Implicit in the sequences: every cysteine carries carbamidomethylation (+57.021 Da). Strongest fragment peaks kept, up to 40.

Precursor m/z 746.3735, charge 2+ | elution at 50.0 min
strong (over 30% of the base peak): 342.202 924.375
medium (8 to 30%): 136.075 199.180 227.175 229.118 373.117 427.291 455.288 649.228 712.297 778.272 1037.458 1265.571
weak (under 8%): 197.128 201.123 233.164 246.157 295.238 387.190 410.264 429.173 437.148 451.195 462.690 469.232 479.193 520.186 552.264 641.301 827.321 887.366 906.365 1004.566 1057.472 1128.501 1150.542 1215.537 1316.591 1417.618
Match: LLDLLPDCFEEK
Posterior probability: 99%
Modified residues: only the fixed ones | Calculated monoisotopic mass: 1490.7327 Da | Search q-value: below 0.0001 | From protein: DNA repair/transcription protein MET18/MMS19 (MET18, P40469) | Residues: 552-563 | Order taken from the database: F9-K12
Marked peaks: a(2) = 199.180, internal LD-CO = 201.123, b(2) = 227.175, internal LD = 229.118, b(3) = 342.202, internal PDC = 373.117, y(3)-H2O = 387.190, a(4) = 427.291, internal CFE = 437.148, b(4) = 455.288, y(7)++ = 462.690, internal PDCF = 520.186, y(4) = 552.264, internal PDCFE = 649.228, y(5) = 712.297, internal PDCFEE = 778.272, y(6) = 827.321, y(7)-H2O = 906.365, y(7) = 924.375, y(8) = 1037.458, y(9) = 1150.542, y(10) = 1265.571

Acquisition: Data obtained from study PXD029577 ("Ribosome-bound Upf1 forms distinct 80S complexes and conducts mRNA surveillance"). In terms of species, the sample is from Saccharomyces cerevisiae. Sample details: method: Orbitrap Fusion Lumos, C-terminal FLAG tag dataset. Proteolysis: trypsin.